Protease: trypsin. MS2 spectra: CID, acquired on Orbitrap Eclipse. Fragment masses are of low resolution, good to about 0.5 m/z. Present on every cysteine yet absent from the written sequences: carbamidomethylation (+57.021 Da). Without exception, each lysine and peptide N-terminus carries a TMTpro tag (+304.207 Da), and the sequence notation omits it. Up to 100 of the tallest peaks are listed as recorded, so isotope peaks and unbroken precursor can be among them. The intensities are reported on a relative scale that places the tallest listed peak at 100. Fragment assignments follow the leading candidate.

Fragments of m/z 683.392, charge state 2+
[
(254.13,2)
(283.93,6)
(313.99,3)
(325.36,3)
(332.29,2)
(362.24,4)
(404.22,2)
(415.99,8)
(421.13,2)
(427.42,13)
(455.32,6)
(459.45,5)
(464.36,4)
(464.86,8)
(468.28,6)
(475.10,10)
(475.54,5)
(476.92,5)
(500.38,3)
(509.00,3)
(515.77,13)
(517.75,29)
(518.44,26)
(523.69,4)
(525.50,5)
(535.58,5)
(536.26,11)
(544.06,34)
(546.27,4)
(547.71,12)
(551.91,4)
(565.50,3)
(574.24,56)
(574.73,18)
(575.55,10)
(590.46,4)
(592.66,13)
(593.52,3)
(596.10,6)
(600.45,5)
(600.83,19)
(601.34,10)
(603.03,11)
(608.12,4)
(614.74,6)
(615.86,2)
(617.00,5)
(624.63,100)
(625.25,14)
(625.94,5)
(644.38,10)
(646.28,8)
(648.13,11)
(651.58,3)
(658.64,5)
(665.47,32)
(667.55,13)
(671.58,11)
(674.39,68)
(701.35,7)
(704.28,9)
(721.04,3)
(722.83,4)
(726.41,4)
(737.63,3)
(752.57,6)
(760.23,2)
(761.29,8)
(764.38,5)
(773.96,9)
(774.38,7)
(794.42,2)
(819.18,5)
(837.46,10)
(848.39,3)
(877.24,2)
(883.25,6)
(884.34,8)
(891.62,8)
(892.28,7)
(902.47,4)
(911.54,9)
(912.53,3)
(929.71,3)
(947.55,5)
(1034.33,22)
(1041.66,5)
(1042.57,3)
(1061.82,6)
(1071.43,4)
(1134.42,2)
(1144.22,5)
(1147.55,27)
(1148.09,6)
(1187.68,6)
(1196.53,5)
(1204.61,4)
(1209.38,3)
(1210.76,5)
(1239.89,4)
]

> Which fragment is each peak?
y(3) +LTV at 332.29 | y(4) +W at 518.44 | y(5) +F at 665.47 | y(6) +E at 794.42 | y(7) +P at 891.62 | b(1) +G at 362.24 | b(2) +I at 475.10 | b(4) +PE at 701.35 | b(5) +F at 848.39 | b(6) +W at 1034.33 | b(7) +L at 1147.55 | a(3) at 544.06 | prec-H2O^2+ at 674.39

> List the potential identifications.
GIPEFWLTV, very high

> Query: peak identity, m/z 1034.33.
Peak m/z 1034.33 -> b(6): the first 6 residues (GIPEFW), charge 1+.

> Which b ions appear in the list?
b1, b2, b4, b5, b6 and b7.

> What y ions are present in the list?
y3, y4, y5, y6 and y7.

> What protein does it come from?
Nucleosome assembly protein 1-like 1 (Nap1l1, P28656), residues 166 to 174.